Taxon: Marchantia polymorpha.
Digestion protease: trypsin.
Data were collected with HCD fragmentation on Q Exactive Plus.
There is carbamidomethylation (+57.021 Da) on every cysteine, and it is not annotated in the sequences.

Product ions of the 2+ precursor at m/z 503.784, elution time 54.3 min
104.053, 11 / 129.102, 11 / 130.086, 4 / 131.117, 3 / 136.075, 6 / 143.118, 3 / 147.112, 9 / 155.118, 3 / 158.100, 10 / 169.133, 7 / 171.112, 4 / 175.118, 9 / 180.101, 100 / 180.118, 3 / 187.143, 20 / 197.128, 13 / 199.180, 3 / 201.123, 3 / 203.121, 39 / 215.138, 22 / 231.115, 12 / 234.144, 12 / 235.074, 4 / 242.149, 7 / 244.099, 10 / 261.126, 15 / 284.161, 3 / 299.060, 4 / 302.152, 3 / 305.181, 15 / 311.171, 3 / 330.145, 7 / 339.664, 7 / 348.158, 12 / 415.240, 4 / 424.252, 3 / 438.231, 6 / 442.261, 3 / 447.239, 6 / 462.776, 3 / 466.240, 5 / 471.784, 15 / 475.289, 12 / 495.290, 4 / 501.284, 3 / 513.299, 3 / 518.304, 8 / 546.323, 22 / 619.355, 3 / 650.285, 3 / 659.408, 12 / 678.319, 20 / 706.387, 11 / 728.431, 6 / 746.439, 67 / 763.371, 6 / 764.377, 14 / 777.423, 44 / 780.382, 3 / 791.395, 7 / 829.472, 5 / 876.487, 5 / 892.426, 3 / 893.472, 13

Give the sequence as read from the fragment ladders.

The neutral mass is 1005.553 Da for the 2+ precursor at m/z 503.784.

y series, C-terminal residue first, counted from water plus a proton (19.018):
y1 147.112: +128.094 = K
y2 234.144: +87.032 = S
y3 305.181: +71.037 = A
y5 475.289: +170.108 = perhaps A + V, or G + L/I (order unknown)
y6 546.323: +71.034 = A
y7 659.408: +113.085 = L/I
y8 746.439: +87.031 = S
y9 893.472: +147.033 = M(+15.99)
Gap between the last y ion and the whole peptide (MH+): 113.09 = L/I

b-ion ladder, read starting at the N-terminus, from a single proton (1.007):
b2 261.126: +260.119 = perhaps L/I + M(+15.99), or P + Y (order unknown)
b3 348.158: +87.032 = S

Sequence with mass gaps: LM[Oxidation]SLA<170.108>ASK. Each L may be isoleucine.

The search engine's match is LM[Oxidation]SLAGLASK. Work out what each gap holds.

GL accounts for the 170.108 gap (calc. 170.106).
Peptide mass: 1005.553 Da (calculated).

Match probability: 99%
Annotation: 104.053 -> Imm-M | 129.102 -> y1-H2O | 130.086 -> y1-NH3 | 147.112 -> y1 | 197.128 -> b2-CH4SO | 234.144 -> y2 | 242.149 -> internal-LAG | 261.126 -> b2 | 284.161 -> b3-CH4SO | 305.181 -> y3 | 330.145 -> b3-H2O | 348.158 -> b3 | 415.240 -> y9-CH4SO++ | 438.231 -> y9-H2O++ | 447.239 -> y9++ | 471.784 -> precursor-CH4SO++ | 475.289 -> y5 | 546.323 -> y6 | 659.408 -> y7 | 728.431 -> y8-H2O | 746.439 -> y8 | 829.472 -> y9-CH4SO | 893.472 -> y9